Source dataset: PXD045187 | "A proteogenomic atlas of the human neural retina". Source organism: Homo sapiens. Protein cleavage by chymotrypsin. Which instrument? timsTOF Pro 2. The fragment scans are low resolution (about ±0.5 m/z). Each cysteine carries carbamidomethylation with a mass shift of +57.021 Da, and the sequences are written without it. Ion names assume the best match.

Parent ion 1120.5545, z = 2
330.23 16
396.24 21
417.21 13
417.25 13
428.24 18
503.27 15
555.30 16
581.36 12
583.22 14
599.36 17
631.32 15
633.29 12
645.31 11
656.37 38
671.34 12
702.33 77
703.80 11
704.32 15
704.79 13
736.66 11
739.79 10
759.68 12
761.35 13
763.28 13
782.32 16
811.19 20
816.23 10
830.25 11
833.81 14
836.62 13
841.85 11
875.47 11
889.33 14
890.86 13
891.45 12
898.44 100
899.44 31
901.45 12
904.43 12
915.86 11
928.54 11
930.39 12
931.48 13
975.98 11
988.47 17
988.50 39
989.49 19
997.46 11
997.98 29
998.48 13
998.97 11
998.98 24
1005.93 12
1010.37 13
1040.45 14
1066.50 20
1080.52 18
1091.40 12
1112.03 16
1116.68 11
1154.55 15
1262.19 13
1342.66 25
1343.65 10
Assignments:
330.23: y3
417.21: a4
581.36: y6-H2O
599.36: y6
631.32: b6
656.37: y7
702.33: b7
898.44: b9
899.44: b9 iso1
931.48: y10
988.50: y11
989.49: y11 iso1
1066.50: b11
1342.66: y15
1343.65: y15 iso1
Rank 1: MAELGEAPVPASVGSTSGPATTPL
Reliability: fairly confident, 90%
Other possibilities: none found
Mods: none; Chemical formula: C96H158N24O35S; Calculated monoisotopic mass: 2239.1042 Da; Precursor error: -4.4 ppm; Matched intensity: 40%; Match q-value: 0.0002; Protein: Splicing factor 1 (SF1, Q15637); Location: 317-340; Species: Homo sapiens; Precursor neutral mass: 2239.094 Da